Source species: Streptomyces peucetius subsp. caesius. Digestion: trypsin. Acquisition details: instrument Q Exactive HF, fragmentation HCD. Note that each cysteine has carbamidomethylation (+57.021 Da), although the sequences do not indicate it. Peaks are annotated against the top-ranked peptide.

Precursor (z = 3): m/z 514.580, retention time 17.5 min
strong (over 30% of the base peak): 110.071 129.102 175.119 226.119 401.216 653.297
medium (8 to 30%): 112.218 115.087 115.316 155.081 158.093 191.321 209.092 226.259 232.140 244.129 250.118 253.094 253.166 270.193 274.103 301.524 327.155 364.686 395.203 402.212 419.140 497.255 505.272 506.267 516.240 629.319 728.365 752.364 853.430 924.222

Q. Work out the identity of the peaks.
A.
y3+	401.216
y1+	175.119
immonium H	110.071
y5+	653.297
b2-H2O+	226.119
y5++	327.155
y7+	853.430
SDA internal	274.103
b2+	244.129
y6+	752.364
HD internal	253.094
y4+	516.240
y1-NH3+	158.093

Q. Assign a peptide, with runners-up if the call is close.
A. DKSDAATTVHDPER - 98%

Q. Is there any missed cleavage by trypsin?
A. 1 found, after K2.

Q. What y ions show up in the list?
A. y1, y3, y4, y5, y6 and y7.

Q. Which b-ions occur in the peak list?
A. b2.